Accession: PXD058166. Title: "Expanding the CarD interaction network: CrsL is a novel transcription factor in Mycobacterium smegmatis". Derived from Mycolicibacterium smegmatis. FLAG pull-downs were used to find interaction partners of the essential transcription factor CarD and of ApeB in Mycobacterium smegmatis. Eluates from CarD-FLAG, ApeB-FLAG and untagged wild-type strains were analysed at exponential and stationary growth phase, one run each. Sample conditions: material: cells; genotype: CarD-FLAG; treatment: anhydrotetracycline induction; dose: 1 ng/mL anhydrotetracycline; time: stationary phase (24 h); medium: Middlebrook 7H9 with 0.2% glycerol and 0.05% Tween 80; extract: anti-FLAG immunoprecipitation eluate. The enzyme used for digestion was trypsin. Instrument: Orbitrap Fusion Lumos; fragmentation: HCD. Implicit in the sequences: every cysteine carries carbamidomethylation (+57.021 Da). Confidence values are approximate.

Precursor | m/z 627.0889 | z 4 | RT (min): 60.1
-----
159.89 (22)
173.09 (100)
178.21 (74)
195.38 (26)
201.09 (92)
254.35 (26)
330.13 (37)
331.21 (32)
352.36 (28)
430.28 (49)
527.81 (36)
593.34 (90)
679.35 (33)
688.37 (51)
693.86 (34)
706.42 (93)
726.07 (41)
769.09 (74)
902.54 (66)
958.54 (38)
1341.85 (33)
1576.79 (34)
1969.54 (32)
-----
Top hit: AEELFSLLRDEGKDPVLYVVGR
Conf.: high, 90%
Elemental formula: C113H181N29O35
Monoisotopic mass: 2504.3275 Da
Precursor mass error: -0.4 ppm
Matched intensity: 67%
From protein: ATP synthase gamma chain (atpG, A0R201)
Protein positions: 100-121
Protein's organism: Mycolicibacterium smegmatis
Observed mass: 2504.326 Da
Peak annotations:
331.21  y3
430.28  y4
593.34  y5
706.42  y6
902.54  y8
958.54  y17^2
688.37  y18^3
726.07  y19^3
769.09  y20^3
201.09  b2
330.13  b3
173.09  a2